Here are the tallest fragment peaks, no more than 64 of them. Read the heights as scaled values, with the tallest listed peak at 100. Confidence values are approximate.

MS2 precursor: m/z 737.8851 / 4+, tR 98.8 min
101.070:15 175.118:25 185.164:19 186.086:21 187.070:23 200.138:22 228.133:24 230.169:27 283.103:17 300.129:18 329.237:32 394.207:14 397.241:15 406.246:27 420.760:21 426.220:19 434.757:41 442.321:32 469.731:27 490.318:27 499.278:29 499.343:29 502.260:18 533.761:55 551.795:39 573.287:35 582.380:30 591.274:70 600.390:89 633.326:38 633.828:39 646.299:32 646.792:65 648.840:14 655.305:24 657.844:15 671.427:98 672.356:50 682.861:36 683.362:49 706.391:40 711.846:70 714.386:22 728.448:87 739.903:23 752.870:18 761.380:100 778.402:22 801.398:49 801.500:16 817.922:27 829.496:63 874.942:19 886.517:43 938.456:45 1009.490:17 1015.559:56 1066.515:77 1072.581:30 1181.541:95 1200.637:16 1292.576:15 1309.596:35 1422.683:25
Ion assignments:
ion	m/z
y1 +R	175.12
y3 +NH	426.22
y4 +F	573.29
y5 +V	672.36
y6 +E	801.40
y7 +H	938.46
y7++	469.73
y8 +A	1009.49
y9 +G	1066.52
y9++	533.76
y10 +N[Deamidated]	1181.54
y10++	591.27
y11 +Q	1309.60
y11++	655.31
y12 +L	1422.68
y12++	711.85
y13++ +V	761.38
y14++ +I	817.92
y15++ +N	874.94
b1 +[TMT6plex]-V	329.24
b2 +L	442.32
b3 +G	499.34
b4 +T	600.39
b5 +A	671.43
b6 +G	728.45
b7 +T	829.50
b8 +G	886.52
b9 +E	1015.56
b10 +G	1072.58
b11 +Q	1200.64
y11-NH3	1292.58
y11-H2O++	646.30
y11-NH3++	646.79
y13-NH3++	752.87
b4-H2O	582.38
a7	801.50
internal GQ	186.09
internal GE	187.07
internal NI-CO	200.14
internal NI	228.13
internal GQN	300.13
imm(Q)	101.07
intact tag	230.17
Possible identities: {"[TMT6plex]-VLGTAGTGEGQNIVLQN[Deamidated]GAHEVFNHR": "99%"}
Calculated monoisotopic mass: 2947.5103 Da | Precursor error: +0.3 ppm | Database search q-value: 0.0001 | Protein match: Enoyl reductase (ER) domain-containing protein (CRYZ, A0ABI7XTE9) | Species: Felis catus | Observed mass: 2947.511 Da

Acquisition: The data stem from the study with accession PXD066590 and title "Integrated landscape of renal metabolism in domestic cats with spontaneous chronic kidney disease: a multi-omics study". organism=Felis catus. Proteins were cut into peptides with trypsin. The peptides were measured on Orbitrap Fusion Lumos.